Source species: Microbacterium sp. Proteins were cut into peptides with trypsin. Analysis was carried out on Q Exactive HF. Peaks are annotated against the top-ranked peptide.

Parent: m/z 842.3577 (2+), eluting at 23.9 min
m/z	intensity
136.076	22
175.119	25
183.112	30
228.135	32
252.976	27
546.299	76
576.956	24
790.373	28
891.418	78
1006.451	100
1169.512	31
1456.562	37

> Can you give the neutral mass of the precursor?
The m/z less the proton mass (1.00728), all multiplied by 2, is 1682.701 Da.

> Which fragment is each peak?
136.076: Y immonium, 175.119: y1, 228.135: b2, 546.299: y5, 790.373: y7, 891.418: y8, 1006.451: y9, 1169.512: y10

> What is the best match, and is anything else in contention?
INGDDYDTEDGTNVR
Match confidence: near certain
Runners-up: nothing close

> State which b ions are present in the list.
b2.

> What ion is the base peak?
m/z 1006.451 is y9: the last 9 residues (DTEDGTNVR), charge 1+.

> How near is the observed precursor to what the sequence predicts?
The calculated m/z comes out at 842.3583, for an error of -0.7 ppm.

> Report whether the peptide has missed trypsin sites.
None were missed.